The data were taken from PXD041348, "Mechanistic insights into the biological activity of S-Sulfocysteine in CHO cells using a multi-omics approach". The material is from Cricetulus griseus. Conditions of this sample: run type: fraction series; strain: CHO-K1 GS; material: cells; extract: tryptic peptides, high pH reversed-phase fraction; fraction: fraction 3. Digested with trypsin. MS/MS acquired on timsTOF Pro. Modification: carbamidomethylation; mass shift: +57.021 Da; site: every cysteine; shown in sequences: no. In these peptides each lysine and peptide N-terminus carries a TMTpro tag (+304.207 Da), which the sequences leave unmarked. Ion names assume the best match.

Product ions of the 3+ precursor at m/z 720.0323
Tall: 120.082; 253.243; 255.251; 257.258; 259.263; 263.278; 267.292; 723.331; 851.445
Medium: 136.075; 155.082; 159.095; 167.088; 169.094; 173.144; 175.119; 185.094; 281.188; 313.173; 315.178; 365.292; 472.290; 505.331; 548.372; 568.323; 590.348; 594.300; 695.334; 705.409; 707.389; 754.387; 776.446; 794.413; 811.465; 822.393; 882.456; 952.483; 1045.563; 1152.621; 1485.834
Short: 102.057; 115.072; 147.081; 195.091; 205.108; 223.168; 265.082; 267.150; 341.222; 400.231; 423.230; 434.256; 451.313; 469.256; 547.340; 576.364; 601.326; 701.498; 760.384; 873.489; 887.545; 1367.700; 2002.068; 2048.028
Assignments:
120.08 → imm. F
175.12 → y1
434.26 → b1
469.26 → y3
568.32 → y4
695.33 → a3
723.33 → b3
754.39 → y6
822.39 → b4
851.45 → y7
952.48 → y8
Matches:
1. ECEVPSSLTPADVFFR (confident, 99%)
Molecular formula: C90[13C]7H149N21[15N]2O30S
Precursor mass error: +0.6 ppm
Matched intensity: 21%
Cleavages seen: 9 of 15
Source protein: Nuclear pore complex protein Nup133 (Nup133, A0A8C2MEZ6)
Taxon: Cricetulus griseus
Order taken from the database: C2-E3, P5-L8, A11-D12